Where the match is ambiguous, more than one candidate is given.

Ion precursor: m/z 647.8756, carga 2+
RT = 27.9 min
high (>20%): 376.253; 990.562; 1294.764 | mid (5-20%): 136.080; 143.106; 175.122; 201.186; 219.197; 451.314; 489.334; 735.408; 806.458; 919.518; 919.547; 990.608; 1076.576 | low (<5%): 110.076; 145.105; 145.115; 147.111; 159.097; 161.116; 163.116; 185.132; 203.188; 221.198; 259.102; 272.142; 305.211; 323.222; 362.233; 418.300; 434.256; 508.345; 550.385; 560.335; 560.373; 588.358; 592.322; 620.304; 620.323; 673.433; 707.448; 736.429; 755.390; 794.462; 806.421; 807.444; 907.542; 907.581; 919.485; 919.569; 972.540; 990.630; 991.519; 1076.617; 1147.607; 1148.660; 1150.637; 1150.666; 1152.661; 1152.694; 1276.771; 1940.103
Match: [iTRAQ8plex]-ALAFSLVNR, probability 0.50; or [iTRAQ8plex]-ALAFSIVNR, probability 0.50
These differ only by I and L, which have the same mass.
Observed mass: 1293.737 Da
Ion assignments for the leading candidate: b1 (376.25), y8 (919.55), b2 (489.33), y7 (806.46), y1 (175.12), y6 (735.41), y2-NH3 (272.14), b3 (560.37), y5 (588.36), b4 (707.45), b5 (794.46), b6 (907.54)

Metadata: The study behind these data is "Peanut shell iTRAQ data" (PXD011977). Derived from Arachis hypogaea. Recorded for this sample: run type: fraction series; material: shell; extract: high-pH reversed-phase peptide fraction; itraq channels: mixed treatment conditions. Digestion protease: trypsin. The measurements were made on TripleTOF 5600.